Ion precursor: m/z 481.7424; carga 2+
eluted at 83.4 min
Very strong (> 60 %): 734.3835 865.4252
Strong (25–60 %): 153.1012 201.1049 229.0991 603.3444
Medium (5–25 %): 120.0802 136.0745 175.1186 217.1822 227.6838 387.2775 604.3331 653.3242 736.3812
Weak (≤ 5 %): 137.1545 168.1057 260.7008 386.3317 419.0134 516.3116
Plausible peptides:
- PMMSEVIR (confidence 99%)
Mass error: -2.3 ppm
Explained intensity: 75%
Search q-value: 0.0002
Organism: Homo sapiens
Precursor neutral mass: 961.470 Da
Order not fixed by the main ion series: E5-I7
Ions assigned:
175.12	y_1
516.31	y_4
603.34	y_5
734.38	y_6
865.43	y_7
229.10	b_2
201.10	a_2

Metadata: Sample source (organism): Homo sapiens. Sample conditions: material: colon biopsy tissue; clinical group: severe ulcerative colitis; treatment: none (no infliximab history). Protease for the digest: trypsin. Instrument: Orbitrap Exploris 480 (fragmentation by HCD).